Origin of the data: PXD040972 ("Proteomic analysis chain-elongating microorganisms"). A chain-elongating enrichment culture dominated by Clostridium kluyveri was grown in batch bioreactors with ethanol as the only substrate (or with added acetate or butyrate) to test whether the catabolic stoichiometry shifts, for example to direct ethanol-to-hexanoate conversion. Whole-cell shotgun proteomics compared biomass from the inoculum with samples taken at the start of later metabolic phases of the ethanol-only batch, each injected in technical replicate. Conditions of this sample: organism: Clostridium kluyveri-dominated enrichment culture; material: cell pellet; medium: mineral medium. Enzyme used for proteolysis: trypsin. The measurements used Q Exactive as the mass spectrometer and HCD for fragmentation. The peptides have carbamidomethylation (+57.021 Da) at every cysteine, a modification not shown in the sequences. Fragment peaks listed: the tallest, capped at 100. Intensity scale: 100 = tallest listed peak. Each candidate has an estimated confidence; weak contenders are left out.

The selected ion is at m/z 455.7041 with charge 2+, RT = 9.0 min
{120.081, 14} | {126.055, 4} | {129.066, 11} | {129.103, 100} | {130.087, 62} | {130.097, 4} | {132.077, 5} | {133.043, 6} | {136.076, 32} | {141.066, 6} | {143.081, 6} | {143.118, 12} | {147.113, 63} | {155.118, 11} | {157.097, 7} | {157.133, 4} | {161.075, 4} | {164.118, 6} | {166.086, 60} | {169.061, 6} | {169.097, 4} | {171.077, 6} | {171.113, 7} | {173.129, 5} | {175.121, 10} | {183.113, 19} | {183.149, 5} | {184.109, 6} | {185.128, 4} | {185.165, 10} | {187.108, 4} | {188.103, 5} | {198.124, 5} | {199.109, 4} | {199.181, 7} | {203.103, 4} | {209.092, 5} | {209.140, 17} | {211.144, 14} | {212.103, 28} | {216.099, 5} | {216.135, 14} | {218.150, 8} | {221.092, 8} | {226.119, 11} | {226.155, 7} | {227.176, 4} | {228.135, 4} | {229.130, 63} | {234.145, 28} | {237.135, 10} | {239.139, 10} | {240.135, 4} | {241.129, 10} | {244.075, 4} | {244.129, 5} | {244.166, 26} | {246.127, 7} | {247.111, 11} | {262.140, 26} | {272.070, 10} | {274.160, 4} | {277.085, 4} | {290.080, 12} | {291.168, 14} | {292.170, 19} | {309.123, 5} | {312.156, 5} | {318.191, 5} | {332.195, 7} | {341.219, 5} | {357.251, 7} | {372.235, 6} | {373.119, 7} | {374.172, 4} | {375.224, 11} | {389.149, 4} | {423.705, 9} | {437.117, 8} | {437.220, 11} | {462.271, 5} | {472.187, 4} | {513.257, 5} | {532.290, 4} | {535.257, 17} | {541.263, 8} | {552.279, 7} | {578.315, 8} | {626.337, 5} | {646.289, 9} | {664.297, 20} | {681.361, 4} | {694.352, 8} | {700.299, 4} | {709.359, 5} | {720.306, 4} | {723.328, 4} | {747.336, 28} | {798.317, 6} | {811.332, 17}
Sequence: VM(+15.99)ECIDK
Chance of being right: 0.99
PTMs: oxidation on M2
Formula: C36H63N9O14S2
Calculated monoisotopic mass: 909.3936 Da
Mass error: +0.1 ppm
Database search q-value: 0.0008
Precursor neutral mass: 909.394 Da
Fragment ions: 129.103 [y1-H2O] | 147.113 [y1] | 130.087 [y1-NH3] | 747.336 [y6-CH4SO] | 262.140 [y2] | 664.297 [y5] | 183.113 [b2-CH4SO] | 811.332 [y6] | 535.257 [y4] | 247.111 [b2] | 375.224 [y3] | 646.289 [y5-H2O] | 423.705 [parent-CH4SO++] | 437.117 [M(+15.99)EC internal] | 133.043 [imm(C(cam))] | 244.129 [y2-H2O] | 312.156 [b3-CH4SO] | 389.149 [CID internal] | 472.187 [b4-CH4SO] | 700.299 [b6-CH4SO]